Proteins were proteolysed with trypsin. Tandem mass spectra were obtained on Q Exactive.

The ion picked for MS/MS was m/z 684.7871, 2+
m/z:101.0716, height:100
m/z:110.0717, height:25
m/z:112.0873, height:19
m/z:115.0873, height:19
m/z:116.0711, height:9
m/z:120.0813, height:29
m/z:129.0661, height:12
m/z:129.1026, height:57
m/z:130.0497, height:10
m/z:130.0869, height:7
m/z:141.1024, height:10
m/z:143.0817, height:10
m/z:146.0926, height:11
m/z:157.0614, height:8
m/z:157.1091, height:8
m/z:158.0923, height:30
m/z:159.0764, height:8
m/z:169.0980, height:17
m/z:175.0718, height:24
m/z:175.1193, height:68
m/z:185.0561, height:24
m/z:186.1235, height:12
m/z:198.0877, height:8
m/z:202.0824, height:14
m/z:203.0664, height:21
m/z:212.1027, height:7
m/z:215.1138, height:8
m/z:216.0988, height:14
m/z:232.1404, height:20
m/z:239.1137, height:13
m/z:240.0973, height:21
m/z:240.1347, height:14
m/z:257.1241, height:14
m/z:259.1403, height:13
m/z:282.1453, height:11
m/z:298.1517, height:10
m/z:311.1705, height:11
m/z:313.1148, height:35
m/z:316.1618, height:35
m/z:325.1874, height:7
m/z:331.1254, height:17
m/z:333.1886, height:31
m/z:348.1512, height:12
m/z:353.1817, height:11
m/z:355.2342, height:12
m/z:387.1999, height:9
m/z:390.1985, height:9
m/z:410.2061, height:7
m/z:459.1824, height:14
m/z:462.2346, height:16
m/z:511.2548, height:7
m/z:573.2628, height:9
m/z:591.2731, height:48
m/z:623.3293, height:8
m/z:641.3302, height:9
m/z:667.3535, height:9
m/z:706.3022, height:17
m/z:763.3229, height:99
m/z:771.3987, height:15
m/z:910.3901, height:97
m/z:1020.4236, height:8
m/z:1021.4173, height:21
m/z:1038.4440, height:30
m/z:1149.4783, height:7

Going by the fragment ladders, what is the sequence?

A neutral mass of 1367.560 Da follows from the precursor at m/z 684.7871 with charge 2+.

y ions read from the C-terminal end; the starting point is water plus a proton (19.018):
y1 175.1193: +156.1015 = R
y2 232.1404: +57.0211 = G
y3 333.1886: +101.0482 = T
y4 462.2346: +129.0460 = E
y5 591.2731: +129.0385 = E
y6 706.3022: +115.0291 = D
y7 763.3229: +57.0207 = G
y8 910.3901: +147.0672 = F
y9 1038.4440: +128.0539 = Q
Interval from the last y ion to the full peptide (MH+): 330.12 = a stretch that the mass alone does not identify

From a start of one proton (1.007), the b ions read from the N-terminal end:
b2 203.0664: +202.0591 = a mass that would fit A + M, or D + S
b3 331.1254: +128.0590 = Q
b4 459.1824: +128.0570 = Q

That gives [202.0591 Da]QQFGDEETGR; these steps do not settle the rest.

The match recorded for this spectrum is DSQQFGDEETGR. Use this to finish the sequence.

DS weighs 202.059, for the gap of 202.0591.
The peptide's calculated mass is 1367.559 Da.

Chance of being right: 99%
Peak assignments:
mz,ion
101.0716,imm Q
112.0873,imm R-NH3
120.0813,imm F
157.1091,y1-H2O
158.0923,y1-NH3
159.0764,internal TG
175.0718,a2
175.1193,y1
185.0561,b2-H2O
198.0877,internal SQ-H2O
203.0664,b2
215.1138,y2-NH3
216.0988,internal SQ
232.1404,y2
257.1241,internal QQ
313.1148,b3-H2O
316.1618,y3-NH3
331.1254,b3
333.1886,y3
459.1824,b4
462.2346,y4
573.2628,y5-H2O
591.2731,y5
706.3022,y6
763.3229,y7
910.3901,y8
1021.4173,y9-NH3
1038.4440,y9
1149.4783,y10-NH3